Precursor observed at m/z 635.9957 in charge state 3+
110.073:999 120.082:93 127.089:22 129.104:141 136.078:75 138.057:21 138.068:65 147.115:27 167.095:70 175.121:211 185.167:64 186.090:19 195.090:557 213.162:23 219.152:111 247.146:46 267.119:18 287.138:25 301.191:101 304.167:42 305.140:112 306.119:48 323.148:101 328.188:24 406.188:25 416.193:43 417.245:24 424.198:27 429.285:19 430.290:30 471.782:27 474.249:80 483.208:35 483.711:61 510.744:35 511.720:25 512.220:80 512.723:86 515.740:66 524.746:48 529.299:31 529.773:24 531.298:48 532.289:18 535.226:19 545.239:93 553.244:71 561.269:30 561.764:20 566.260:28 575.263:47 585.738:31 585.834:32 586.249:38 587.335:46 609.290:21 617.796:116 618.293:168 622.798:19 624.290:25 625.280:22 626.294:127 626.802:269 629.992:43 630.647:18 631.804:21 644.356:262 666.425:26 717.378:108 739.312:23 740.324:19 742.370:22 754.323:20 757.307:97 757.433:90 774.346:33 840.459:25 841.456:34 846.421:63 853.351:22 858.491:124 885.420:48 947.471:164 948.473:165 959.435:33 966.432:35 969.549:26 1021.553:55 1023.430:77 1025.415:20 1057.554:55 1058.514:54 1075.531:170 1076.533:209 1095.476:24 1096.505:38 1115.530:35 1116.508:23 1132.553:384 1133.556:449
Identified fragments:
mz,ion
175.121,y1
474.249,y4
587.335,y5
644.356,y6
757.433,y7
858.491,y8
1021.553,y9
416.193,b4
545.239,b5
885.420,b8
524.746,b9 2+
575.263,b10 2+
841.456,y8-NH3
624.290,b6-H2O
739.312,b7-H2O
515.740,b9-H2O 2+
566.260,b10-H2O 2+
629.992,parent-H2O 3+
136.078,imm Y
Shortlist:
* SRGDEPDKYTIGIGQNR (0.99)
Elemental formula: C79H128N26O29 | Calculated monoisotopic mass: 1904.9341 Da | Matched intensity: 18% | Bond coverage: 9 of 16 | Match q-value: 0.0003 | Precursor neutral mass: 1904.965 Da | Residues the ladder does not order: S1-D4, P6-K8, G14-N16

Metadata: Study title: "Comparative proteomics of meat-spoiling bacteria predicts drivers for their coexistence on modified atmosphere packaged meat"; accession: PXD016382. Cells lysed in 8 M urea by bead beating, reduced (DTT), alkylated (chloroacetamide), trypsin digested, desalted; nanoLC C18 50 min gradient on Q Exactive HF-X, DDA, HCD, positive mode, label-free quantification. Conditions of this sample: material: bacterial cells; medium: meat simulation medium; time: exponential growth phase. The sample was digested using trypsin. Setup: Q Exactive HF-X, HCD.